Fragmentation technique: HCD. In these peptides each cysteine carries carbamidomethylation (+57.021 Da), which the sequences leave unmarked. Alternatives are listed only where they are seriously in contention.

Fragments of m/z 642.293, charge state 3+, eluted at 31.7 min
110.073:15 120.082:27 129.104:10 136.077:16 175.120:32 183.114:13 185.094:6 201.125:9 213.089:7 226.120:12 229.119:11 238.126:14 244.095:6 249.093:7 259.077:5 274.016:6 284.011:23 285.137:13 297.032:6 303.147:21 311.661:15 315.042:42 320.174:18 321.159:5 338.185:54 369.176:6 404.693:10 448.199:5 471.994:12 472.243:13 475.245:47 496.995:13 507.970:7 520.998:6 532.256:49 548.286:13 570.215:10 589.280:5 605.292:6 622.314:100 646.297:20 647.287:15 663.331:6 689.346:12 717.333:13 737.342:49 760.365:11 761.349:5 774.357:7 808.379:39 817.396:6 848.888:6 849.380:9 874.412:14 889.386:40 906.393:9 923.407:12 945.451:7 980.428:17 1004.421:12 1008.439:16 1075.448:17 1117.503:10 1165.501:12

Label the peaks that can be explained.
imm(H) (110.073); imm(F) (120.082); imm(Y) (136.077); y1 (175.120); PD-CO internal (185.094); a2 (201.125); PD internal (213.089); b2 (229.119); y3++ (238.126); AGD internal (244.095); FH internal (285.137); y4-NH3++ (303.147); y4++ (311.661); y2-H2O (320.174); y2-NH3 (321.159); y2 (338.185); y5++ (369.176); y6++ (404.693); FHY internal (448.199); y3 (475.245); DYRP internal (532.256); b4 (548.286); y4-NH3 (605.292); y4 (622.314); y5 (737.342); b6 (760.365); y6 (808.379); b7 (817.396); y15++ (848.888); b8 (874.412); y16++ (906.393); y7 (923.407); b9 (945.451); y8 (980.428); b11 (1117.503); y11 (1165.501)

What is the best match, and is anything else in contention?
1. IDYRPDGGAGDADFHYR - 99%

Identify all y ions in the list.
y1, y2, y3, y4, y5, y6, y7, y8, y11, y15 and y16.

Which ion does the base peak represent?
The peak at m/z 622.314 is assigned to y4, which represents the last 4 residues (FHYR), charge 1+.